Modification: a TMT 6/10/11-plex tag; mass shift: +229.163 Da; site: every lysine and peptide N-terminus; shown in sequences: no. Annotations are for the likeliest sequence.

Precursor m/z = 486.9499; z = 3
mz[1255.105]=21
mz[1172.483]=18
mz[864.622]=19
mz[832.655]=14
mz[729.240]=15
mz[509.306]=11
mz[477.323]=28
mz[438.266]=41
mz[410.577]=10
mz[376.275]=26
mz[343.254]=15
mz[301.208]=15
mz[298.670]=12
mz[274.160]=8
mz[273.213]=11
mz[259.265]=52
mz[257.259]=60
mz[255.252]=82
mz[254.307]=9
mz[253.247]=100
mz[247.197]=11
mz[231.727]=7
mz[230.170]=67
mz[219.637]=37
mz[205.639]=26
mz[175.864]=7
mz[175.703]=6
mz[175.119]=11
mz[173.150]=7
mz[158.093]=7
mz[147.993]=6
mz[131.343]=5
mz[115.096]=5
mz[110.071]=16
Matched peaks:
- imm(H), 110.071
- b2 2+, 219.637
- cleaved tag, 230.170
- a1, 273.213
- b4 2+, 298.670
- b1, 301.208
- y1, 376.275
- b2, 438.266
- y2, 477.323
- b3, 509.306
Sequences that fit:
1. AHASTEGVTK - 99%
PTMs: only the fixed ones | Molecular formula: C57[13C]8H109N15[15N]2O20 | Share of listed intensity explained: 34% | Cleavages seen: 6 of 9 | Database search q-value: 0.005 | Protein match: Phosphoglycerate kinase (KIW84_010283, A0A9D5B9J8) | Protein positions: 230-239 | Observed mass: 1457.828 Da

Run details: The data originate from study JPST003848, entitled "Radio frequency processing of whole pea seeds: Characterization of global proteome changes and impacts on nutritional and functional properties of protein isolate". The origin of the sample is Lathyrus oleraceus subsp. oleraceus. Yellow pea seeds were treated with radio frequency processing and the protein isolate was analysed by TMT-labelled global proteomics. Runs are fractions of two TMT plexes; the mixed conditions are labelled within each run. Sample conditions: material: seed protein isolate. The proteins were cleaved with trypsin. MS/MS acquired on Q Exactive.